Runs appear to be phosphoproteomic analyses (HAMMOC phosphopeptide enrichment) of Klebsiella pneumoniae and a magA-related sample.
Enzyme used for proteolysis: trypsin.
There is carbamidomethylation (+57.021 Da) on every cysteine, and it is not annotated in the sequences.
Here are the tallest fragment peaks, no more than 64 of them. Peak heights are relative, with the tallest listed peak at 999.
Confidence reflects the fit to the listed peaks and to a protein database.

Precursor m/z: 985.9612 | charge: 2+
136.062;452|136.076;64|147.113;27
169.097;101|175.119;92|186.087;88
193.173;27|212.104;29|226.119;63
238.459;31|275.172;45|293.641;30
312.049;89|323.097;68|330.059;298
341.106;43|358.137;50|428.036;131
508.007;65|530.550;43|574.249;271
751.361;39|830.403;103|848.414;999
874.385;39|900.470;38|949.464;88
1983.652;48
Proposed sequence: GQGDLPAYGYTPPYTDGAK 90%
PTMs: none | Chemical formula: C89H127N21O30 | Monoisotopic mass: 1969.9058 Da | Error: +1.1 ppm | Cleavages seen: 7 of 18 | Neutral mass: 1969.908 Da
Interpreted peaks: 848.41 (y8); 574.25 (int(PPYTD)); 830.40 (y8-H2O); 169.10 (int(PA)); 186.09 (b2); 949.46 (y9); 136.08 (Y immonium); 358.14 (b4); 275.17 (y3); 341.11 (b4-NH3); 751.36 (y7); 147.11 (y1)